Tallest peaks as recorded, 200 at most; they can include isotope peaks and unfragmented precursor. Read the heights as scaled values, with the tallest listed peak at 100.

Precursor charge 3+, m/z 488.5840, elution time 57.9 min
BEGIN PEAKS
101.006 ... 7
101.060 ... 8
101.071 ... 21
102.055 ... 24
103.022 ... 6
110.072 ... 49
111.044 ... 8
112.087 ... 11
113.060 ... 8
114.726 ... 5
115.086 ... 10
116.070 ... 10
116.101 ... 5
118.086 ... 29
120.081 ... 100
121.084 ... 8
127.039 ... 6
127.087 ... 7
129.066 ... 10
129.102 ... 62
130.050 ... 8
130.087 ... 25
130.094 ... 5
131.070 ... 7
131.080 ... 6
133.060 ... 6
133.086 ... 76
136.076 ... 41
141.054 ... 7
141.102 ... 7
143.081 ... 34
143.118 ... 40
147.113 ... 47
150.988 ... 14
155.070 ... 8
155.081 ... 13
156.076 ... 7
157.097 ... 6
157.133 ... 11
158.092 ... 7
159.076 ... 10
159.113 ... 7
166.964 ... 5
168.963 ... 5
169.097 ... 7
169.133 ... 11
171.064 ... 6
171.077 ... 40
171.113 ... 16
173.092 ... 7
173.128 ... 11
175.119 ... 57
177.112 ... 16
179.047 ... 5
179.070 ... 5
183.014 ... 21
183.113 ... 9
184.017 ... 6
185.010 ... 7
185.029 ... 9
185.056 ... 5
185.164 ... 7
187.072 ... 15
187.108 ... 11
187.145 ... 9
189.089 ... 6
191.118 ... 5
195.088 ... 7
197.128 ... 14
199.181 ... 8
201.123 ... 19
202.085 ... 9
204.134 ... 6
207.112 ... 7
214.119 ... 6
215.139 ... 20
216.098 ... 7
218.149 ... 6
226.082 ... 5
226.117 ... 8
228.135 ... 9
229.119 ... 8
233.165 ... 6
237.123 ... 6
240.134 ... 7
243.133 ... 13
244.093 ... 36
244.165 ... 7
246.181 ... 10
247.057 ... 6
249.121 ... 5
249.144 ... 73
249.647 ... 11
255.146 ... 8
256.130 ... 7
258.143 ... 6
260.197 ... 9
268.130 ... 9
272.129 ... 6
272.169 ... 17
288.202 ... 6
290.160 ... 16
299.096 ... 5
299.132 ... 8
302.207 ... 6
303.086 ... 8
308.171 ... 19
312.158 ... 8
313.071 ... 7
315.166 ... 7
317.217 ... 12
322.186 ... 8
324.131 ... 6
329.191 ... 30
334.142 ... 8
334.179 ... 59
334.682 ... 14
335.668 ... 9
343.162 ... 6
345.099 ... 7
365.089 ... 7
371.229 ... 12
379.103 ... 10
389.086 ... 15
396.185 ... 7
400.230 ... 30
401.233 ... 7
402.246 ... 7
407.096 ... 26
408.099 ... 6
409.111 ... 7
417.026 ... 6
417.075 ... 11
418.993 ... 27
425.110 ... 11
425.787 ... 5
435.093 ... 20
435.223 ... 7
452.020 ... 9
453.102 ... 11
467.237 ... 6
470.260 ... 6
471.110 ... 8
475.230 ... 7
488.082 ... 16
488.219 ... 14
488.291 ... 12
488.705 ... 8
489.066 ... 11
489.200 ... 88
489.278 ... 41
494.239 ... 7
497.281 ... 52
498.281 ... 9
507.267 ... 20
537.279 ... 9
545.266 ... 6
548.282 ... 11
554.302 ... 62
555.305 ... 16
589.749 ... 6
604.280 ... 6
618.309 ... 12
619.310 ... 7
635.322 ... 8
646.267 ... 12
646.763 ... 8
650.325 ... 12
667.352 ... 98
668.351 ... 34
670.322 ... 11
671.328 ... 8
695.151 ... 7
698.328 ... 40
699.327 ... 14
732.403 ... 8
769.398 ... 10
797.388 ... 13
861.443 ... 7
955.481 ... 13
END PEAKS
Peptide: GLHGEFGVP(ox)GPAGPR
Reliability: 0.90
Modified residues: oxidation on P9 | Precursor mass error: -1.1 ppm | Bond coverage: 11 of 14 | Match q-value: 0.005
Fragment ions: int(AG-CO) 101.071; E immonium 102.055; H immonium 110.072; R-NH3 immonium 112.087; F immonium 120.081; F immonium isotope 121.084; int(GP-CO) 127.087; int(AG) 129.066; int(GV-CO) 129.102; int(PA-CO) 141.102; int(P(ox)G-CO) 143.081; a2 143.118; int(GP) 155.081; int(GV) 157.097; y1-NH3 158.092; int(GE-CO) 159.076; int(PA) 169.097; int(P(ox)G) 171.077; b2 171.113; y1 175.119; int(GE) 187.072; int(HG) 195.088; int(GPA) 226.117; y5++ 249.144; y5++ isotope 249.647; y2-NH3 255.146; int(P(ox)GP) 268.130; y2 272.169; b3-H2O 290.160; b3 308.171; int(HGE) 324.131; y3 329.191; int(GEF) 334.142; y7++ 334.179; y7++ isotope 334.682; int(P(ox)GPAG) 396.185; y4 400.230; y4 isotope 401.233; b10-H2O++ 475.230; b5 494.239; y5 497.281; y5 isotope 498.281; y6-NH3 537.279; y6 554.302; y6 isotope 555.305; y7-NH3 650.325; y7 667.352; y7 isotope 668.351; b7 698.328; b7 isotope 699.327; a8 769.398; b8 797.388

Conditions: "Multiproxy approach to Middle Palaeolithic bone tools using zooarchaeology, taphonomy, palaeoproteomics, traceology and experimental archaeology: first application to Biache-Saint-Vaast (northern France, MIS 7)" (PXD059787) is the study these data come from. Proteins were cut into peptides with trypsin. Ion dissociation was performed by HCD.